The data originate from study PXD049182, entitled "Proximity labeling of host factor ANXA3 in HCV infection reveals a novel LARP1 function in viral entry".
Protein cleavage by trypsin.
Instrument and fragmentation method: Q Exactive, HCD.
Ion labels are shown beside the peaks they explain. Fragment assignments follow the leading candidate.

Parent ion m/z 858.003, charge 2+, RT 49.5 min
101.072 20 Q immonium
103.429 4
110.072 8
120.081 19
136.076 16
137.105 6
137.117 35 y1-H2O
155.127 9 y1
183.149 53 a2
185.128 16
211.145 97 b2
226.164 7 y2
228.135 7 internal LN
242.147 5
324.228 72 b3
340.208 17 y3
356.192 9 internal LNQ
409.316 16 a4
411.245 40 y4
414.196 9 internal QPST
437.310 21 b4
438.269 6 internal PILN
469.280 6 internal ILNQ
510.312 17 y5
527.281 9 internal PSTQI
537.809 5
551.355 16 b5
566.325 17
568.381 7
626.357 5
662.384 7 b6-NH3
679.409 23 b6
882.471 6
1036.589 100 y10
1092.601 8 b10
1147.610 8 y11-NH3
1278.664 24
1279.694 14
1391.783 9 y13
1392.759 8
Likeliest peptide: LPILNQPSTQIVANAK(+8.01) (0.99)
Calculated mass: 1713.9869 Da | Bonds covered: 11 of 15 | Measured neutral mass: 1713.991 Da | Residues the ladder does not order: L1-P2, P7-Q10